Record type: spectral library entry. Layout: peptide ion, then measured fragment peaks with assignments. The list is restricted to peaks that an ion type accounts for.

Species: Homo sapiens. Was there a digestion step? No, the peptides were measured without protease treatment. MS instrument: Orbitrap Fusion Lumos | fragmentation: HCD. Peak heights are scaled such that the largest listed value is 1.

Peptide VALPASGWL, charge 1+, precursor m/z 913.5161
630.324/1.00 "y6+"
499.230/0.39 "int. PASGW"
256.129/0.33 "int. PAS"
313.150/0.27 "int. PASG"
331.140/0.23 "int. SGW"
159.091/0.20 "immonium W"
612.314/0.19 "y6-H2O+"
318.181/0.13 "y2+"
171.112/0.13 "b2+"
743.408/0.12 "y7+"
238.118/0.11 "int. PAS-H2O"
282.181/0.08 "int. ALP"
284.197/0.07 "b3+"
462.235/0.06 "y4+"
782.420/0.05 "b8+"
754.429/0.04 "a8+"
353.216/0.04 "int. ALPA"
452.288/0.04 "b5+"
578.326/0.04 "b7-H2O+"
402.177/0.04 "int. ASGW"
381.248/0.03 "b4+"
Posterior probability: 95%